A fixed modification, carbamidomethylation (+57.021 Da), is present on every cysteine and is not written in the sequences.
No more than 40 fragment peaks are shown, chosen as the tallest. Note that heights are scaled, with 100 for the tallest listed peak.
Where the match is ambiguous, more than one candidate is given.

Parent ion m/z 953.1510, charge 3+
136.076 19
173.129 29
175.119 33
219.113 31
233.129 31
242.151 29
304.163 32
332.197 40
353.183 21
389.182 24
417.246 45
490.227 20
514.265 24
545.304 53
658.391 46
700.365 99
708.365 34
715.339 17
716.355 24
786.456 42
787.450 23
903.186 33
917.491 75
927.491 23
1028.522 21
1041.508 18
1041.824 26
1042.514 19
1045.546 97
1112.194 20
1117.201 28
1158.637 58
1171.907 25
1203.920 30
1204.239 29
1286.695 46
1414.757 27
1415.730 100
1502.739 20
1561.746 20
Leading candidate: SAGGQLNSSGPSASQLQQLQMQLQLER picked at isotope +1 [90%]
Modified residues: none; Monoisotopic mass: 2855.4196 Da; Intensity explained: 45%; Source protein: E3 ubiquitin-protein ligase KCMF1 (KCMF1, Q9P0J7); Position in protein: 212-238; Organism: Homo sapiens; Order not shown by the fragments: S1-L6, N7-S8, S9-L16
Labelled peaks: {"y1+": 175.12, "internal QL": 242.15, "y2+": 304.16, "y3+": 417.25, "b6+": 514.27, "y4+": 545.30, "y5+": 658.39, "b8+": 715.34, "y6+": 786.46, "y7+": 917.49, "y8-NH3+": 1028.52, "y8+": 1045.55, "y9+": 1158.64, "y10+": 1286.70, "y11+": 1414.76}

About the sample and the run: Derived from Homo sapiens. Digestion protease: trypsin. Fragmented using HCD.